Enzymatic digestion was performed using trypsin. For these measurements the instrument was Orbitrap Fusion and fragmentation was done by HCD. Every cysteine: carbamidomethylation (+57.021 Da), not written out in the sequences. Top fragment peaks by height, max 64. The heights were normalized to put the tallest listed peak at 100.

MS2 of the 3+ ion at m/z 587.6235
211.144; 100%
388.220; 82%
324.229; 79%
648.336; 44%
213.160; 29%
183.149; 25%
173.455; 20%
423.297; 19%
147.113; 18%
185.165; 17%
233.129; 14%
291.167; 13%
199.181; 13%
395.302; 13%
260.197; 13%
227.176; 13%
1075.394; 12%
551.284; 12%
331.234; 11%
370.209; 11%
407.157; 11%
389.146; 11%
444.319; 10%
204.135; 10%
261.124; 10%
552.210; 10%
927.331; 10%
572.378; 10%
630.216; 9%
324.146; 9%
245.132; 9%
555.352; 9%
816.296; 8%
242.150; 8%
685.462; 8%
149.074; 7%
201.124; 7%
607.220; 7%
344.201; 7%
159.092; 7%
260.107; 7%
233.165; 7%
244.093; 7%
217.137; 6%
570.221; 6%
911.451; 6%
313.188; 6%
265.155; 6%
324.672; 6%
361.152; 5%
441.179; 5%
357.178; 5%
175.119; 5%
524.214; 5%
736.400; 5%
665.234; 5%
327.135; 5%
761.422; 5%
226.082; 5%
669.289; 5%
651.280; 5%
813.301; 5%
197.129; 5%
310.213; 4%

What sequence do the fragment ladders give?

Precursor m/z 587.6235 at 3+ works out to 1759.849 Da neutral mass.

y series, reading in from the C-terminus, initial value water plus a proton (19.018):
y1 147.113: +128.095 = K
y2 204.135: +57.022 = G
y3 291.167: +87.032 = S
y4 388.220: +97.053 = P
y5 551.284: +163.064 = Y
y6 648.336: +97.052 = P
y7 761.422: +113.086 = L/I
Last y ion to whole peptide (MH+): 999.43 = residues not identified by this step

b series, read from the N-terminus, starting from a proton (1.007):
b2 244.093: +243.086 = a gap that may be D + Q, or E + N, or G + W (this step gives no order)
b3 407.157: +163.064 = Y
b4 570.221: +163.064 = Y
b5 669.289: +99.068 = V

Between the cleavages of b 669.289 and y 761.422, by the precursor mass: 331.15 = residues not identified by this step

Reading, N- to C-terminus: <gap 243.086>YYV<gap 331.15>LPYPSGK (unresolved stretches are given as masses). Each L may be isoleucine.

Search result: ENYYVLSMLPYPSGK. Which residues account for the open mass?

243.086 Da is EN, whose residues add up to 243.086.
331.15 Da is LSM, whose residues add up to 331.157.
Total: 1759.849 Da calculated, 1759.849 Da from the precursor.

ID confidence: near certain
Annotated peaks: 147.11: y1, 204.14: y2, 291.17: y3, 388.22: y4, 551.28: y5, 648.34: y6, 324.67: y6++, 761.42: y7, 244.09: b2, 407.16: b3, 570.22: b4, 669.29: b5, 370.21: y4-H2O, 226.08: b2-H2O, 389.15: b3-H2O, 552.21: b4-H2O, 651.28: b5-H2O, 441.18: internal NYY